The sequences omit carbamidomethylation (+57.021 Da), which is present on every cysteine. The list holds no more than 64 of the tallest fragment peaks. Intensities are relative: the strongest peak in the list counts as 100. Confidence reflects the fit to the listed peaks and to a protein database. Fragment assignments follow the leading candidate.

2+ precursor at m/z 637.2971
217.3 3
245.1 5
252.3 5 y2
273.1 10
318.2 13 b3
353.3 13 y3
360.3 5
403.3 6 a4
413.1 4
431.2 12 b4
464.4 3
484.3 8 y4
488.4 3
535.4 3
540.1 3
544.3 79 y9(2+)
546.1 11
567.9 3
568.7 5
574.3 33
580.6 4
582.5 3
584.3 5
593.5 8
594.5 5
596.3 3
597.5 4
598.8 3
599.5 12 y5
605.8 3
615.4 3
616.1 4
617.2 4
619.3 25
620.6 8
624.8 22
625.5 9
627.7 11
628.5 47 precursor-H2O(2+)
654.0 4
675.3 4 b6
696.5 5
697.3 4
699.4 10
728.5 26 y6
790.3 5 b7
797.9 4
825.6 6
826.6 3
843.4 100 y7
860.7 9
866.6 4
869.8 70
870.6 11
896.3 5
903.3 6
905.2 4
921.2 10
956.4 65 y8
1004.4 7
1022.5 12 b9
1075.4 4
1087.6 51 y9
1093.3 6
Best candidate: SVMIDEDMTAR(+6) (confidence 0.99)
Modifications: a heavy SILAC label on R11; Monoisotopic mass: 1272.5786 Da; Precursor mass error: +0.9 ppm; Matched intensity: 54%; Bond coverage: 8 of 10; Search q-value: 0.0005; Protein match: Scaffold protein ILK (Ilk, O55222); Protein positions: 324-334; Species: Mus musculus; Observed mass: 1272.580 Da; Order not fixed by the main ion series: S1-V2, A10-R11

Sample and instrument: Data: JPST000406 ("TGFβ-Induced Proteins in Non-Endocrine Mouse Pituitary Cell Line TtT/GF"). The sample comes from Mus musculus. Sample details: strain: TtT/GF; material: cultured cells; silac mix: vehicle (light) and SB431542 TGFβ receptor I inhibitor (heavy); fraction: fraction 2. The proteins had been digested by trypsin. These spectra were measured on LTQ Orbitrap. Expect fragment mass errors of up to 0.5 m/z.